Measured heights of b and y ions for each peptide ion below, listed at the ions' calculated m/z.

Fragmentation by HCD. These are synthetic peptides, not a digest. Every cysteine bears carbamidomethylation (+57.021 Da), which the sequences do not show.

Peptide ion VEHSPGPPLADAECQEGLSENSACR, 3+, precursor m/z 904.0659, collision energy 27
175.119	7 [y1]
229.118	2 [b2]
335.150	11 [y2]
352.672	3 [b7++]
366.177	7 [b3]
401.198	8 [b8++]
406.187	12 [y3]
412.172	1 [y7++]
453.209	18 [b4]
457.740	7 [b9++]
493.219	13 [y4]
497.225	1 [y9++]
550.772	16 [b11++]
561.746	3 [y10++]
586.291	15 [b12++]
607.262	34 [y5]
625.775	5 [y11++]
650.812	17 [b13++]
704.336	5 [b7]
705.790	14 [y12++]
730.827	10 [b14++]
736.304	31 [y6]
770.312	2 [y13++]
794.857	16 [b15++]
805.830	1 [y14++]
823.336	100 [y7]
859.378	23 [b16++]
887.889	21 [b17++]
914.473	13 [b9]
936.420	24 [y8]
944.431	16 [b18++]
985.510	14 [b10]
987.947	6 [b19++]
993.442	79 [y9]
1003.931	2 [y18++]
1052.457	10 [y19++]
1100.537	13 [b11]
1109.490	2 [b21++]
1122.484	39 [y10]
1129.494	9 [y21++]
1153.005	2 [b22++]
1171.574	11 [b12]
1250.543	16 [y11]
1300.617	20 [b13]
1410.574	11 [y12]
1460.647	5 [b14]
1539.616	4 [y13]
1588.706	2 [b15]
1610.653	2 [y14]
1717.749	1 [b16]
1725.680	1 [y15]

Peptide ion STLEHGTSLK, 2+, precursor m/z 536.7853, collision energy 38
147.113	77 [y1]
189.087	53 [b2]
260.197	17 [y2]
302.171	6 [b3]
321.682	34 [y6++]
347.229	20 [y3]
386.203	10 [y7++]
431.214	3 [b4]
442.745	17 [y8++]
448.277	20 [y4]
493.269	13 [y9++]
505.298	82 [y5]
568.273	18 [b5]
625.294	30 [b6]
642.357	100 [y6]
726.342	17 [b7]
771.400	58 [y7]
813.374	19 [b8]
884.484	43 [y8]

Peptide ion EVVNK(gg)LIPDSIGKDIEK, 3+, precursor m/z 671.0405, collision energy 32
147.113	12 [y1]
229.118	28 [b2]
276.155	6 [y2]
328.187	4 [b3]
345.195	2 [y6++]
389.239	8 [y3]
399.229	2 [b6++]
442.230	3 [b4]
445.253	9 [y8++]
502.767	3 [y9++]
504.266	9 [y4]
551.293	76 [y10++]
607.835	12 [y11++]
632.361	4 [y5]
664.377	6 [y12++]
684.367	5 [b5]
689.383	43 [y6]
690.380	11 [b12++]
785.446	8 [y13++]
797.452	12 [b6]
802.467	9 [y7]
842.467	8 [y14++]
889.499	25 [y8]
892.002	6 [y15++]
910.536	7 [b7]
1004.526	16 [y9]
1101.579	100 [y10]
1214.663	9 [y11]
1327.747	5 [y12]

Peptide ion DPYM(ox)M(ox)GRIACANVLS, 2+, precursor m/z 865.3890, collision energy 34
106.050	2 [y1]
213.087	23 [b2]
219.134	18 [y2]
376.150	25 [b3]
442.175	7 [b7++]
498.717	7 [b8++]
523.186	15 [b4]
534.236	22 [b9++]
614.251	64 [b10++]
649.770	67 [b11++]
670.221	5 [b5]
706.791	100 [b12++]
734.350	5 [y7]
756.326	25 [b13++]
847.434	13 [y8]
883.344	7 [b7]
996.428	9 [b8]
1060.557	5 [y10]
1067.465	23 [b9]
1227.495	5 [b10]
1298.533	8 [b11]
1412.576	8 [b12]
1511.644	2 [b13]

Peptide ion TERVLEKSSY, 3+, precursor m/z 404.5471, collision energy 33
182.081	100 [y1]
269.113	30 [y2]
387.199	46 [b3]
484.240	30 [y4]
486.267	27 [b4]
491.272	18 [y8++]
555.793	34 [y9++]
599.351	17 [b5]
613.283	23 [y5]
728.394	14 [b6]

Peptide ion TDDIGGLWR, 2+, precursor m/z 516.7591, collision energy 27
175.119	4 [y1]
217.082	26 [b2]
332.109	61 [b3]
361.198	5 [y2]
445.193	4 [b4]
474.282	2 [y3]
502.214	2 [b5]
531.304	14 [y4]
588.325	100 [y5]
701.409	21 [y6]
816.436	44 [y7]
931.463	7 [y8]

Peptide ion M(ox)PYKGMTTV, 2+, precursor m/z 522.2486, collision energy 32
118.086	68 [y1]
219.134	100 [y2]
245.095	18 [b2]
320.182	6 [y3]
400.205	16 [y7++]
408.159	16 [b3]
413.185	5 [b7++]
448.731	13 [y8++]
463.709	5 [b8++]
536.254	7 [b4]
593.275	8 [b5]
636.339	23 [y6]
724.316	22 [b6]
799.402	26 [y7]
825.363	27 [b7]
896.455	43 [y8]
926.411	11 [b8]